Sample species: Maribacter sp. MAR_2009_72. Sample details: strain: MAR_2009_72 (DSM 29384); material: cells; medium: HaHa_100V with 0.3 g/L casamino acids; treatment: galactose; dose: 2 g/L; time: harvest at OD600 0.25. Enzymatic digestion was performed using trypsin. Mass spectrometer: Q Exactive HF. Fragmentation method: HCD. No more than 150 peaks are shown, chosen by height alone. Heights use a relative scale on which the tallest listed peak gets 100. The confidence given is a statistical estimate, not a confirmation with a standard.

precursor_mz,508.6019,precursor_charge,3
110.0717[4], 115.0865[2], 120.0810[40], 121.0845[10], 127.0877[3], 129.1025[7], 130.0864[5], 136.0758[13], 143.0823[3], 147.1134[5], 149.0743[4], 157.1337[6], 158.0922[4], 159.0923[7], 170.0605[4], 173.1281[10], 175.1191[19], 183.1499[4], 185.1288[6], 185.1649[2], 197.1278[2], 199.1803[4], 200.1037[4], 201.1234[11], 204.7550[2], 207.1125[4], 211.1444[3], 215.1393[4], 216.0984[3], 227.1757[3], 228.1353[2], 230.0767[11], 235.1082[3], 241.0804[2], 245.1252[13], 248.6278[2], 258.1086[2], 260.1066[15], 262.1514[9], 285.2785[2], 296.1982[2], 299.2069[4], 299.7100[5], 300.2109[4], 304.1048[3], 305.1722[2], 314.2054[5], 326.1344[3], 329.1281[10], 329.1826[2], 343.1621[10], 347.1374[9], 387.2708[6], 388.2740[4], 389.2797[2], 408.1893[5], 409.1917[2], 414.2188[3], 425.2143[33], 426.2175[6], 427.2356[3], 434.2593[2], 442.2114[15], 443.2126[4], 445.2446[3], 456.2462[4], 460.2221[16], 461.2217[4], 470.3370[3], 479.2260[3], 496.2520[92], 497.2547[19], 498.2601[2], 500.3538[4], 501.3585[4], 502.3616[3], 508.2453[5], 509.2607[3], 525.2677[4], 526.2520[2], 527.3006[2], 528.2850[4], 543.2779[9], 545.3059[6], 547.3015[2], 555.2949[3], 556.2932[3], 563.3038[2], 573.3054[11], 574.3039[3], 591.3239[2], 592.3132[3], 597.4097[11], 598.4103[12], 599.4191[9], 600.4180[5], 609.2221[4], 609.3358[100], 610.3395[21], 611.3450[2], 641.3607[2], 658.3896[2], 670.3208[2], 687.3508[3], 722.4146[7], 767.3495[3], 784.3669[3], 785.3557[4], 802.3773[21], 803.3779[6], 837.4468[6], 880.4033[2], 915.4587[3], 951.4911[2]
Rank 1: MQSLINDLLAYSR
Match probability: 0.99
Mods: none
Calculated mass: 1522.7814 Da
Intensity explained: 69%
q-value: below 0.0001
Neutral mass: 1522.784 Da
What each peak is: 175.1191 [y1+]; 262.1514 [y2+]; 425.2143 [y3+]; 496.2520 [y4+]; 248.6278 [y4++]; 609.3358 [y5+]; 305.1722 [y5++]; 722.4146 [y6+]; 837.4468 [y7+]; 951.4911 [y8+]; 260.1066 [b2+]; 347.1374 [b3+]; 460.2221 [b4+]; 573.3054 [b5+]; 687.3508 [b6+]; 802.3773 [b7+]; 915.4587 [b8+]; 158.0922 [y1-NH3+]; 245.1252 [y2-NH3+]; 408.1893 [y3-NH3+]; 479.2260 [y4-NH3+]; 591.3239 [y5-H2O+]; 592.3132 [y5-NH3+]; 329.1281 [b3-H2O+]; 442.2114 [b4-H2O+]; 555.2949 [b5-H2O+]; 670.3208 [b6-NH3+]; 784.3669 [b7-H2O+]; 785.3557 [b7-NH3+]; 157.1337 [int(LA-CO)]; 173.1281 [int(SL-CO)]; 185.1288 [int(LA)]; 199.1803 [int(LI-CO)]; 201.1234 [int(SL)]; 207.1125 [int(AY-CO)]; 216.0984 [int(QS)]; 227.1757 [int(LI)]; 228.1353 [int(IN)]; 230.0767 [int(ND)]; 235.1082 [int(AY)]; 296.1982 [int(SLI-H2O)]; 314.2054 [int(SLI)]; 329.1826 [int(QSL)]; 343.1621 [int(IND)]; 456.2462 [int(LIND)]; 136.0758 [imm. Y]; 409.1917 [y3-NH3+ isotope]; 426.2175 [y3+ isotope]; 443.2126 [b4-H2O+ isotope]; 461.2217 [b4+ isotope]; 497.2547 [y4+ isotope]; 498.2601 [y4+ 2nd isotope]; 556.2932 [b5-H2O+ isotope]; 574.3039 [b5+ isotope]; 610.3395 [y5+ isotope]; 611.3450 [y5+ 2nd isotope]; 803.3779 [b7+ isotope]